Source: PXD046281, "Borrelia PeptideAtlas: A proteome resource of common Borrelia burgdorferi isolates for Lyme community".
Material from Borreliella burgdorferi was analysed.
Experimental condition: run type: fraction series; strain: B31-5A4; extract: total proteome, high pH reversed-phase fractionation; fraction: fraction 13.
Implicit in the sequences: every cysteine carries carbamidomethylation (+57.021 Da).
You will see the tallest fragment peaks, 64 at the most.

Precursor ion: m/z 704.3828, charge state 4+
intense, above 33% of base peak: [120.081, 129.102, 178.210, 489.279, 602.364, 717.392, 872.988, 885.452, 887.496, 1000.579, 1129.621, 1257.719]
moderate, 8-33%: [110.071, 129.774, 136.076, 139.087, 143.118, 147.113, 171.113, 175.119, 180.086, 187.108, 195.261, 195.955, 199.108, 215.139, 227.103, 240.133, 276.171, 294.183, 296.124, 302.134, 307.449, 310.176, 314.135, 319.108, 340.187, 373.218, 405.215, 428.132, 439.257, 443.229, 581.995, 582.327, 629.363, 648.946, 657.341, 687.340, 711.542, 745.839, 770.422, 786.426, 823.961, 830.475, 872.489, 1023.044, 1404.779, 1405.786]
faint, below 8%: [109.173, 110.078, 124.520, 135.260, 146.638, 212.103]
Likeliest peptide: NGM[+15.9949]KPIIDVSPEIFKELGIDLSNLR (prob. 99%)
PTMs: oxidation on M3
Chemical formula: C125H208N32O39S
Calculated monoisotopic mass: 2813.4997 Da
Matched intensity: 68%
Measured neutral mass: 2813.502 Da
Assignments:
  175.12 y1
  489.28 y4
  602.36 y5
  717.39 y6
  830.48 y7
  887.50 y8
  1000.58 y9
  1129.62 y10
  1257.72 y11
  629.36 y11²⁺
  1404.78 y12
  823.96 y14²⁺
  872.49 y15²⁺
  582.00 y15³⁺
  1023.04 y18²⁺
  319.11 b3
  657.34 b6
  770.42 b7
  885.45 b8
  443.23 b8²⁺
  143.12 int(LG-CO)
  171.11 int(LG)
  187.11 int(VS)
  199.11 int(PE-CO)
  227.10 int(PE)
  276.17 int(FK)
  296.12 int(SPE-H2O)
  302.13 int(DVS)
  314.14 int(SPE)
  340.19 int(PEI)
  405.22 int(FKE)
  439.26 int(PIID)
  120.08 immonium F
  582.33 y15³⁺ M+1
  872.99 y15²⁺ M+1
  1405.79 y12 M+1